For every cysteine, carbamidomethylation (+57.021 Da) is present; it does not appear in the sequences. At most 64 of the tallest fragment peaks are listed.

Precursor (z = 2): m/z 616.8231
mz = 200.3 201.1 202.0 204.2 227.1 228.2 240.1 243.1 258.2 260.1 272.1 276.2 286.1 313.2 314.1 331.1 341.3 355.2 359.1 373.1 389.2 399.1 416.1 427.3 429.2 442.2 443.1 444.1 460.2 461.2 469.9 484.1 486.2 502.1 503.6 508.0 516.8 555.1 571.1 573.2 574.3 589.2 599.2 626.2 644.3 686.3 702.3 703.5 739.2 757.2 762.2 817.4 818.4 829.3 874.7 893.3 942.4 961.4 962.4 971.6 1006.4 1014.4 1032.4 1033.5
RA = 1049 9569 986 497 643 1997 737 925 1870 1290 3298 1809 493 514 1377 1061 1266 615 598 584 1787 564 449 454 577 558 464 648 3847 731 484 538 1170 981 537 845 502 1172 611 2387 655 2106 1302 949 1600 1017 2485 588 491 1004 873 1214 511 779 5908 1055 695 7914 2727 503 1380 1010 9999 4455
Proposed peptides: {"SLASGDLEAIEK": "high, 99%"}
Calculated mass: 1231.6296 Da | Error: +1.7 ppm | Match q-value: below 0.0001 | Protein match: Threonine--tRNA ligase 2 (thrZ, P18256) | Location: 114-125 | Organism: Bacillus subtilis | Residues whose order the peaks leave open: E11-K12
What each peak is: {"201.1": "b2", "272.1": "b3", "276.2": "y2", "331.1": "a4", "359.1": "b4", "389.2": "y3", "399.1": "b5-NH3", "416.1": "b5", "442.2": "y4-H2O", "460.2": "y4", "461.2": "y4 isotope", "516.8": "y10 2+", "573.2": "y11 2+", "589.2": "y5", "626.2": "b7-H2O", "644.3": "b7", "702.3": "y6", "703.5": "y6 isotope", "817.4": "y7", "818.4": "y7 isotope", "961.4": "y9", "962.4": "y9 isotope", "1014.4": "y10-H2O", "1032.4": "y10", "1033.5": "y10 isotope"}

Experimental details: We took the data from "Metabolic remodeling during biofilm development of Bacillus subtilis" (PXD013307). Sampled organism(s): Bacillus subtilis subsp. subtilis NCIB 3610 = ATCC 6051 = DSM 10. Cell pellets lysed in 6 M guanidine HCl with heating, methanol precipitation, reduction/alkylation (TCEP/CAA) in urea, overnight trypsin digestion, Strata-X desalting; peptides analysed by nanoLC-MS/MS on Orbitrap instruments. Recorded for this sample: strain: NCIB 3610; material: pellicle biofilm cells; time: 28 h. Proteins were proteolysed with trypsin. Fragment ions were generated by HCD. MS2 resolution: low (0.5 m/z tolerance).